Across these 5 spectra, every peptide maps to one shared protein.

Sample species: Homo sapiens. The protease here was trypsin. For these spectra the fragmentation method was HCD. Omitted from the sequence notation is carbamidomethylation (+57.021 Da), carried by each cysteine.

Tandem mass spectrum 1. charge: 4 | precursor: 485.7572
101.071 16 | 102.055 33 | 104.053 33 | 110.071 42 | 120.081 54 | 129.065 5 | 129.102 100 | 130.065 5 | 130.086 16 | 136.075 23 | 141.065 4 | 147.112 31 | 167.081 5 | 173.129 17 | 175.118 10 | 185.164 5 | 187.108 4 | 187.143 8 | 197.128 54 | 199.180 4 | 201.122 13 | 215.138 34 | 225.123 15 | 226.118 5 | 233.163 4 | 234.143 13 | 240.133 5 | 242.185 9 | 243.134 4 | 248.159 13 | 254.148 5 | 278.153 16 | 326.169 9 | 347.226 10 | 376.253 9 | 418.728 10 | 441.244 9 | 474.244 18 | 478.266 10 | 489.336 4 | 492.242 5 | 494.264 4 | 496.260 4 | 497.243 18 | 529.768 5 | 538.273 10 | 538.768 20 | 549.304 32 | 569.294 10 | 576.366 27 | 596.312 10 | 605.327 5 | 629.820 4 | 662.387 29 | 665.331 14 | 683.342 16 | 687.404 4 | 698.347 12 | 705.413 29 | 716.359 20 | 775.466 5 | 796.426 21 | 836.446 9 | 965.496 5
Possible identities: {"ELTDKFIQEMESLKTK": 0.99}
Fragment assignments:
101.071 16 <imm(Q)> | 102.055 33 <a1+> | 104.053 33 <imm(M)> | 110.071 42 <?> | 120.081 54 <imm(F)> | 129.065 5 <?> | 129.102 100 <y1-H2O+> | 130.065 5 <?> | 130.086 16 <y1-NH3+> | 136.075 23 <?> | 141.065 4 <?> | 147.112 31 <y1+> | 167.081 5 <?> | 173.129 17 <int SL-CO> | 175.118 10 <?> | 185.164 5 <?> | 187.108 4 <?> | 187.143 8 <?> | 197.128 54 <?> | 199.180 4 <?> | 201.122 13 <int SL> | 215.138 34 <a2+> | 225.123 15 <b2-H2O+> | 226.118 5 <?> | 233.163 4 <?> | 234.143 13 <?> | 240.133 5 <?> | 242.185 9 <int LK> | 243.134 4 <b2+> | 248.159 13 <y2+> | 254.148 5 <?> | 278.153 16 <?> | 326.169 9 <b3-H2O+> | 347.226 10 <?> | 376.253 9 <y3+> | 418.728 10 <y7++> | 441.244 9 <?> | 474.244 18 <y8-H2O++> | 478.266 10 <?> | 489.336 4 <y4+> | 492.242 5 <int TDKF> | 494.264 4 <?> | 496.260 4 <?> | 497.243 18 <?> | 529.768 5 <?> | 538.273 10 <y9-H2O++> | 538.768 20 <y9-NH3++> | 549.304 32 <?> | 569.294 10 <b5-H2O+> | 576.366 27 <y5+> | 596.312 10 <?> | 605.327 5 <?> | 629.820 4 <?> | 662.387 29 <?> | 665.331 14 <?> | 683.342 16 <?> | 687.404 4 <y6-H2O+> | 698.347 12 <?> | 705.413 29 <y6+> | 716.359 20 <b6-H2O+> | 775.466 5 <?> | 796.426 21 <?> | 836.446 9 <y7+> | 965.496 5 <y8+>

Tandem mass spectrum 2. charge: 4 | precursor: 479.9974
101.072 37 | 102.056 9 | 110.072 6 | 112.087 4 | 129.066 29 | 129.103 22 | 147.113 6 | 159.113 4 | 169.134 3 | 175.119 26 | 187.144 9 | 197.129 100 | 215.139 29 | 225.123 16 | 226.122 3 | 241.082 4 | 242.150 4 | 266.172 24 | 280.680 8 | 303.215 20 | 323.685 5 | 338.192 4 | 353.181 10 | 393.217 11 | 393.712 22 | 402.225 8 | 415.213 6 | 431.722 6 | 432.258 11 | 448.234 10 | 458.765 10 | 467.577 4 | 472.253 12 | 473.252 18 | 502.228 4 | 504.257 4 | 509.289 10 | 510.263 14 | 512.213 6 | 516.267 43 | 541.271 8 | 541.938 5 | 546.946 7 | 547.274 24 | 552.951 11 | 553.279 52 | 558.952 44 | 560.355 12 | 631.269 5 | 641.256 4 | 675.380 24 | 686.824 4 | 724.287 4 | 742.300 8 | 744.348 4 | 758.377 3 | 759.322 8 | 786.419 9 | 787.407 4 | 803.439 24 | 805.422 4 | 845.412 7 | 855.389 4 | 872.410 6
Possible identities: {"EIQERDETIQDKEKR": 0.99}
Fragment assignments:
101.072 37 <imm(Q)> | 102.056 9 <a1+> | 110.072 6 <?> | 112.087 4 <imm(R-NH3)> | 129.066 29 <?> | 129.103 22 <?> | 147.113 6 <?> | 159.113 4 <?> | 169.134 3 <?> | 175.119 26 <y1+> | 187.144 9 <?> | 197.129 100 <?> | 215.139 29 <a2+> | 225.123 16 <b2-H2O+> | 226.122 3 <?> | 241.082 4 <?> | 242.150 4 <int IQ> | 266.172 24 <?> | 280.680 8 <y4++> | 303.215 20 <y2+> | 323.685 5 <?> | 338.192 4 <y5++> | 353.181 10 <b3-H2O+> | 393.217 11 <y6-H2O++> | 393.712 22 <y6-NH3++> | 402.225 8 <y6++> | 415.213 6 <?> | 431.722 6 <?> | 432.258 11 <y3+> | 448.234 10 <?> | 458.765 10 <y7++> | 467.577 4 <?> | 472.253 12 <?> | 473.252 18 <y11+++> | 502.228 4 <int RDET> | 504.257 4 <?> | 509.289 10 <y8++> | 510.263 14 <?> | 512.213 6 <?> | 516.267 43 <y12+++> | 541.271 8 <?> | 541.938 5 <?> | 546.946 7 <?> | 547.274 24 <?> | 552.951 11 <?> | 553.279 52 <?> | 558.952 44 <y13+++> | 560.355 12 <y4+> | 631.269 5 <?> | 641.256 4 <?> | 675.380 24 <y5+> | 686.824 4 <?> | 724.287 4 <?> | 742.300 8 <?> | 744.348 4 <?> | 758.377 3 <?> | 759.322 8 <?> | 786.419 9 <y6-NH3+> | 787.407 4 <?> | 803.439 24 <y6+> | 805.422 4 <?> | 845.412 7 <?> | 855.389 4 <?> | 872.410 6 <?>

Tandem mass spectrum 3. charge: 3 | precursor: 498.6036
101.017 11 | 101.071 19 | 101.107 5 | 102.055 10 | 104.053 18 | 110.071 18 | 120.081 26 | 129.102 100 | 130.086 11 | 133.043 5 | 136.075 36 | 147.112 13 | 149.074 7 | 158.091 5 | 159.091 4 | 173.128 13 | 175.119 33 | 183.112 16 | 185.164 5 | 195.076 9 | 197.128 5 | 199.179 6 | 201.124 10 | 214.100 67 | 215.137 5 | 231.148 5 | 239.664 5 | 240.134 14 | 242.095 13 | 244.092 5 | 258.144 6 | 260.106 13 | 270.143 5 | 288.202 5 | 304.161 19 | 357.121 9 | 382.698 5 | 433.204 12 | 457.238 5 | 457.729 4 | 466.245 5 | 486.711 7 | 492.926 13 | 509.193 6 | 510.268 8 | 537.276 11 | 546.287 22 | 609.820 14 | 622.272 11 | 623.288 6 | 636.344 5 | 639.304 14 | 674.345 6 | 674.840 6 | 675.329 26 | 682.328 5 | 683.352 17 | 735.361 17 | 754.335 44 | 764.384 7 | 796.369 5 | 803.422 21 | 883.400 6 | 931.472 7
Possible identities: {"KFSSLQKEIEER": 0.99}
Fragment assignments:
101.017 11 <?> | 101.071 19 <imm(Q)> | 101.107 5 <a1+> | 102.055 10 <imm(E)> | 104.053 18 <?> | 110.071 18 <?> | 120.081 26 <imm(F)> | 129.102 100 <?> | 130.086 11 <?> | 133.043 5 <?> | 136.075 36 <?> | 147.112 13 <?> | 149.074 7 <?> | 158.091 5 <y1-NH3+> | 159.091 4 <?> | 173.128 13 <?> | 175.119 33 <y1+> | 183.112 16 <?> | 185.164 5 <?> | 195.076 9 <?> | 197.128 5 <?> | 199.179 6 <?> | 201.124 10 <?> | 214.100 67 <?> | 215.137 5 <?> | 231.148 5 <?> | 239.664 5 <?> | 240.134 14 <?> | 242.095 13 <?> | 244.092 5 <?> | 258.144 6 <?> | 260.106 13 <?> | 270.143 5 <?> | 288.202 5 <?> | 304.161 19 <y2+> | 357.121 9 <?> | 382.698 5 <?> | 433.204 12 <y3+> | 457.238 5 <y7-H2O++> | 457.729 4 <y7-NH3++> | 466.245 5 <y7++> | 486.711 7 <?> | 492.926 13 <prec-NH3+++> | 509.193 6 <?> | 510.268 8 <?> | 537.276 11 <?> | 546.287 22 <y4+> | 609.820 14 <y10++> | 622.272 11 <?> | 623.288 6 <?> | 636.344 5 <?> | 639.304 14 <?> | 674.345 6 <b6-NH3+> | 674.840 6 <y11-NH3++> | 675.329 26 <y5+> | 682.328 5 <?> | 683.352 17 <y11++> | 735.361 17 <?> | 754.335 44 <?> | 764.384 7 <?> | 796.369 5 <?> | 803.422 21 <y6+> | 883.400 6 <?> | 931.472 7 <?>

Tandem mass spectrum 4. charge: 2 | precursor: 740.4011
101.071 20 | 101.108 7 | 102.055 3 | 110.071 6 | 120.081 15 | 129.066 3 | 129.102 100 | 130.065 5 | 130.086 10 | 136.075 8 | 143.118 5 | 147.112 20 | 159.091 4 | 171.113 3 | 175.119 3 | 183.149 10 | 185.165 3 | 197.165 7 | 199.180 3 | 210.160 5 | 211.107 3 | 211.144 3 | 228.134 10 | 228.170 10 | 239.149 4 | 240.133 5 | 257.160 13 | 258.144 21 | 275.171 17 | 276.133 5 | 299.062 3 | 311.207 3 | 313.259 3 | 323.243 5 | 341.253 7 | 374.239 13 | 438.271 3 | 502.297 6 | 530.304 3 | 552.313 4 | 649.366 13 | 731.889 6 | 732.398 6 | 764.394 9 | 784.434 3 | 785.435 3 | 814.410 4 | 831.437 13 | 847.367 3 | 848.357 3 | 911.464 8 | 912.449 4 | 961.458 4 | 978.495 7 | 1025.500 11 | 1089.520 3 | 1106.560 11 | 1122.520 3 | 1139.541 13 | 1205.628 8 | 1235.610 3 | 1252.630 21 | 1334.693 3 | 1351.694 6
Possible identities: {"KVLNNFDFQVQK": 0.99}
Fragment assignments:
101.071 20 <imm(Q)> | 101.108 7 <a1+> | 102.055 3 <?> | 110.071 6 <?> | 120.081 15 <imm(F)> | 129.066 3 <?> | 129.102 100 <y1-H2O+> | 130.065 5 <?> | 130.086 10 <y1-NH3+> | 136.075 8 <?> | 143.118 5 <?> | 147.112 20 <y1+> | 159.091 4 <?> | 171.113 3 <?> | 175.119 3 <?> | 183.149 10 <?> | 185.165 3 <?> | 197.165 7 <?> | 199.180 3 <?> | 210.160 5 <b2-H2O+> | 211.107 3 <?> | 211.144 3 <b2-NH3+> | 228.134 10 <int LN> | 228.170 10 <b2+> | 239.149 4 <?> | 240.133 5 <?> | 257.160 13 <y2-H2O+> | 258.144 21 <y2-NH3+> | 275.171 17 <y2+> | 276.133 5 <int FQ> | 299.062 3 <?> | 311.207 3 <?> | 313.259 3 <a3+> | 323.243 5 <b3-H2O+> | 341.253 7 <b3+> | 374.239 13 <y3+> | 438.271 3 <b4-NH3+> | 502.297 6 <y4+> | 530.304 3 <?> | 552.313 4 <b5-NH3+> | 649.366 13 <y5+> | 731.889 6 <prec-NH3++> | 732.398 6 <?> | 764.394 9 <y6+> | 784.434 3 <?> | 785.435 3 <?> | 814.410 4 <b7-NH3+> | 831.437 13 <b7+> | 847.367 3 <?> | 848.357 3 <?> | 911.464 8 <y7+> | 912.449 4 <?> | 961.458 4 <?> | 978.495 7 <b8+> | 1025.500 11 <y8+> | 1089.520 3 <?> | 1106.560 11 <b9+> | 1122.520 3 <y9-NH3+> | 1139.541 13 <y9+> | 1205.628 8 <b10+> | 1235.610 3 <y10-NH3+> | 1252.630 21 <y10+> | 1334.693 3 <?> | 1351.694 6 <y11+>

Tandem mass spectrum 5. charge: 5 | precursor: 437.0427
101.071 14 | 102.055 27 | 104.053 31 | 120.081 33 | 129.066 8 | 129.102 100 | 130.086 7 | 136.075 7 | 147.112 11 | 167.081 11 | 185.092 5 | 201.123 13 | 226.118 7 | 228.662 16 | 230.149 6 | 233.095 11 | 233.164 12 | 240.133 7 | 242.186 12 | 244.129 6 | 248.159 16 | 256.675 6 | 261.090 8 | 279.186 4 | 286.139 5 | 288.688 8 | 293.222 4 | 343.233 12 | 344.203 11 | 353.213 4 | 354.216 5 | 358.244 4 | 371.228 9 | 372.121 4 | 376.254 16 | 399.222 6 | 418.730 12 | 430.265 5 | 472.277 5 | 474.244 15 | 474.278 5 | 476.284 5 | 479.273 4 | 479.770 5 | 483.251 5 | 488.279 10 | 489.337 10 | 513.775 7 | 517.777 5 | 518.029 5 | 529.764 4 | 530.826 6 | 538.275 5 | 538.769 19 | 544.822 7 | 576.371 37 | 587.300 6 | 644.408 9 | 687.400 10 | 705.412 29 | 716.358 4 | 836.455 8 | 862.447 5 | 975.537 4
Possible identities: {"IKELTDKFIQEMESLKTK": 0.99}
Fragment assignments:
101.071 14 <imm(Q)> | 102.055 27 <imm(E)> | 104.053 31 <imm(M)> | 120.081 33 <imm(F)> | 129.066 8 <?> | 129.102 100 <y1-H2O+> | 130.086 7 <y1-NH3+> | 136.075 7 <?> | 147.112 11 <y1+> | 167.081 11 <?> | 185.092 5 <?> | 201.123 13 <int SL> | 226.118 7 <?> | 228.662 16 <?> | 230.149 6 <y2-H2O+> | 233.095 11 <int EM-CO> | 233.164 12 <?> | 240.133 7 <?> | 242.186 12 <b2+> | 244.129 6 <int DK> | 248.159 16 <y2+> | 256.675 6 <?> | 261.090 8 <int EM> | 279.186 4 <?> | 286.139 5 <?> | 288.688 8 <y5++> | 293.222 4 <?> | 343.233 12 <a3+> | 344.203 11 <y6-H2O++> | 353.213 4 <y6++> | 354.216 5 <?> | 358.244 4 <y3-H2O+> | 371.228 9 <b3+> | 372.121 4 <?> | 376.254 16 <y3+> | 399.222 6 <?> | 418.730 12 <y7++> | 430.265 5 <int SLKT> | 472.277 5 <int KELT> | 474.244 15 <y8-H2O++> | 474.278 5 <?> | 476.284 5 <?> | 479.273 4 <b8-H2O++> | 479.770 5 <b8-H2O++ M+1> | 483.251 5 <y8++> | 488.279 10 <b8++> | 489.337 10 <y4+> | 513.775 7 <?> | 517.777 5 <?> | 518.029 5 <?> | 529.764 4 <?> | 530.826 6 <?> | 538.275 5 <y9-H2O++> | 538.769 19 <y9-NH3++> | 544.822 7 <b9++> | 576.371 37 <y5+> | 587.300 6 <?> | 644.408 9 <?> | 687.400 10 <y6-H2O+> | 705.412 29 <y6+> | 716.358 4 <?> | 836.455 8 <y7+> | 862.447 5 <?> | 975.537 4 <?>

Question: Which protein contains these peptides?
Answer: Cilia- and flagella-associated protein 57 (CFAP57, Q96MR6).

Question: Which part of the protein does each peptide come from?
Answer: KVLNNFDFQVQK (98-109), IKELTDKFIQEMESLKTK (730-747), ELTDKFIQEMESLKTK (732-747), KFSSLQKEIEER (902-913), EIQERDETIQDKEKR (944-958).

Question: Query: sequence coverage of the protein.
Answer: The protein has 1250 residues and they cover 57 of them (5%).